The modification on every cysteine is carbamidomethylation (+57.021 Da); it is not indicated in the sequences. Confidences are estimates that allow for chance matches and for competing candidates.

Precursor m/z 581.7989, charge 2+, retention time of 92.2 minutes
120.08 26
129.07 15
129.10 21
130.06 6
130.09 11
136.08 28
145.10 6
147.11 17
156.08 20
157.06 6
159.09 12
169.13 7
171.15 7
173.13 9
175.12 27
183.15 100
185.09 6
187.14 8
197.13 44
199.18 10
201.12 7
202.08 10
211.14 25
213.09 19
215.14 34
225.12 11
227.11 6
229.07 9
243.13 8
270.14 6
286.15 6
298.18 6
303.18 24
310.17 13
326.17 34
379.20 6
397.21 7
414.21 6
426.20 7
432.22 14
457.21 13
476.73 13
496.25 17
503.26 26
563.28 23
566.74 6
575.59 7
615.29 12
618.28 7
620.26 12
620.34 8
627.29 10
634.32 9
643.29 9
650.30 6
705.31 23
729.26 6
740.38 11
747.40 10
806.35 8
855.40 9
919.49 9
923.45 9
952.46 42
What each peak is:
y1 147.11
y2 310.17
y3 496.25
y4 627.29
y5 740.38
y6 855.40
y7 952.46
y7++ 476.73
b2 211.14
y1-H2O 129.10
y1-NH3 130.09
a2 183.15
int. LPD 326.17
int. PDIM 457.21
int. PDIMW 643.29
int. PDIMWY 806.35
immonium Y 136.08
immonium W 159.09
Match: PLPDIMWYK
ID confidence: firm
Mods: none; Theoretical neutral mass: 1161.5893 Da; Bonds covered: 7 of 8; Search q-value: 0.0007; Protein: Striated muscle-specific serine/threonine-protein kinase (Speg, Q62407); Residues the ladder does not order: P1-L2

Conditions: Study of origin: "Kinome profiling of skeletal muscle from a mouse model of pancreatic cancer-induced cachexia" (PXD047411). The biological source of the sample is Mus musculus. Recorded for this sample: strain: C57BL/6J; material: quadriceps muscle; extract: multiplexed kinase inhibitor bead enrichment. Enzymatic digestion was performed using trypsin. For these measurements the instrument was Q Exactive HF and fragmentation was done by HCD.